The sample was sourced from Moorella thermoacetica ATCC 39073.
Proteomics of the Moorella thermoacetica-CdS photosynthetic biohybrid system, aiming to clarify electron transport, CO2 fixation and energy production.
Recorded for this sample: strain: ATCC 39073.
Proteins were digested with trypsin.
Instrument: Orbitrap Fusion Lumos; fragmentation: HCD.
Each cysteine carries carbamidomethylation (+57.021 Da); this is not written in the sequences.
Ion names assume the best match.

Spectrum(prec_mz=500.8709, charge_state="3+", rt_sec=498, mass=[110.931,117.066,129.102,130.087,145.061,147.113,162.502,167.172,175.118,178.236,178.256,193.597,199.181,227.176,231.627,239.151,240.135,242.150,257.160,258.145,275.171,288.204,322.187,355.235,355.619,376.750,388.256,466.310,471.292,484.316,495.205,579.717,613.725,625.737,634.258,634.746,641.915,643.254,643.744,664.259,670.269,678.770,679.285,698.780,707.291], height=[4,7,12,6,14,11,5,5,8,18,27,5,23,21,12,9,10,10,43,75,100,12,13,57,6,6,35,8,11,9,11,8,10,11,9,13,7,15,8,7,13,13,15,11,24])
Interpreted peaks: 147.11 y1 +K, 275.17 y2 +Q, 643.25 y12(2+), 678.77 y13(2+) +A, 707.29 y14(2+) +G, 145.06 b2 +SG, 129.10 y1-H2O, 130.09 y1-NH3, 257.16 y2-H2O, 258.15 y2-NH3, 634.26 y12-H2O(2+), 634.75 y12-NH3(2+), 670.27 y13-NH3(2+), 698.78 y14-NH3(2+), 117.07 a2, 495.21 prec-NH3(3+)
Plausible peptides: {"SGANTASGGQDQNQK + a calcium ion in place of two protons (+37.947 Da) (site open)": "40%"}
Measured neutral mass: 1499.591 Da